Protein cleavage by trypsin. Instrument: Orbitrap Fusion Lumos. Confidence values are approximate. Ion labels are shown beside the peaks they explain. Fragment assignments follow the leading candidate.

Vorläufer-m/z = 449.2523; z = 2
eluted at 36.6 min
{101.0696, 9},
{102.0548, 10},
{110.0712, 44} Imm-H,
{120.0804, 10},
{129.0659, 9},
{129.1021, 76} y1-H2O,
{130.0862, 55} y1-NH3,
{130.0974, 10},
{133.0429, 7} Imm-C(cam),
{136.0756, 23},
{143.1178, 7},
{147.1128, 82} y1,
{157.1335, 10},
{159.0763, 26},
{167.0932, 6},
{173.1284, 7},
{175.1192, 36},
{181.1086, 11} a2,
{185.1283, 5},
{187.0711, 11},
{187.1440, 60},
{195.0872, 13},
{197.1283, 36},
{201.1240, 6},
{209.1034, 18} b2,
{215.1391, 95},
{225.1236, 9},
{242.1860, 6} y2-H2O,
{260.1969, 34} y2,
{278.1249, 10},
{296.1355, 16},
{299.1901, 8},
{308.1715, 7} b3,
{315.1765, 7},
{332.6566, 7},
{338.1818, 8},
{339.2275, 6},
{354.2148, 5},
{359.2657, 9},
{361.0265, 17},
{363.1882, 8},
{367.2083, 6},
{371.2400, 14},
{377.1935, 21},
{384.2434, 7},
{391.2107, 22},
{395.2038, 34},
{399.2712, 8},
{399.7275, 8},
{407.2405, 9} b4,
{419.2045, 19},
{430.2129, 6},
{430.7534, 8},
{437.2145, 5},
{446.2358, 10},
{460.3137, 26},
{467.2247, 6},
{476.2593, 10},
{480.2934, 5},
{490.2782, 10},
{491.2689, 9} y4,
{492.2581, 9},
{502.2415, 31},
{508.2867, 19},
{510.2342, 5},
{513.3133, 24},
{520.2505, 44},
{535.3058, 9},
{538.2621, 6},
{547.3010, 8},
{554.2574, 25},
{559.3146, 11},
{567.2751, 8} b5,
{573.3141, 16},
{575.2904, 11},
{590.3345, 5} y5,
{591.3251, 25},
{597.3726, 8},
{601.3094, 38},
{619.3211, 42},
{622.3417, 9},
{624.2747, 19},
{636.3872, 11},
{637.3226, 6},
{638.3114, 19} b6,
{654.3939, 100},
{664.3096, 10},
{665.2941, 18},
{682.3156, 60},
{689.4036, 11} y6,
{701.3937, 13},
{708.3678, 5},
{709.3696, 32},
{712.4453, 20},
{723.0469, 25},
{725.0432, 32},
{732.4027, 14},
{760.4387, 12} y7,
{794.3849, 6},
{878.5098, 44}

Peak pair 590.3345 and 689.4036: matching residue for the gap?
Taking the difference yields 99.0691, in agreement with valine (V), residue mass 99.0684.

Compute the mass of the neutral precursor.
896.490 Da; that is (m/z − 1.00728) times 2.

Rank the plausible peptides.
HAVVC[Carbamidomethyl]ALK
Assignment confidence: 0.99

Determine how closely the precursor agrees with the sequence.
Calculated m/z 449.2524 implies an error of -0.2 ppm.

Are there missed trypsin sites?
Count: 0.

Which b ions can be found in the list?
b2, b3, b4, b5 and b6.

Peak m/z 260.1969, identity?
The ion observed at m/z 260.1969 is y2. It represents the last 2 residues (LK), charge 1+.